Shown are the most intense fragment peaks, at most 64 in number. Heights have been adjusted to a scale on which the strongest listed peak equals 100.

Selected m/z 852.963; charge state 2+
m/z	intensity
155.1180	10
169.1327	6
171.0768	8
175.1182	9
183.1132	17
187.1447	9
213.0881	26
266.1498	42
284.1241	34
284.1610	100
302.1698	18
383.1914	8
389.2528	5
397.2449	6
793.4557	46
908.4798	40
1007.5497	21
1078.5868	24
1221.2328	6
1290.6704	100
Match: LSTLPDAVDGYIATLR [0.99]
Molecular formula: C76H125N19O25
Theoretical neutral mass: 1703.9094 Da
Backbone bonds with an ion: 8 of 15
Residues the ladder does not order: L1-T3, P5-D6, G10-A13, T14-L15
Peak identities:
175.1182	y1
389.2528	y3
793.4557	y7
908.4798	y8
1007.5497	y9
1078.5868	y10
1290.6704	y12
302.1698	b3
183.1132	b2-18
284.1610	b3-18
397.2449	b4-18
213.0881	int PD
284.1241	int PDA
383.1914	int PDAV

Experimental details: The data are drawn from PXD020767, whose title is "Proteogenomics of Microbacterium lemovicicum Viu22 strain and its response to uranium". The sample derives from Microbacterium sp. LEw-1055. The sample: strain: Viu22. Peptides were generated by digestion with trypsin. The mass spectrometer used for acquisition was Q Exactive HF.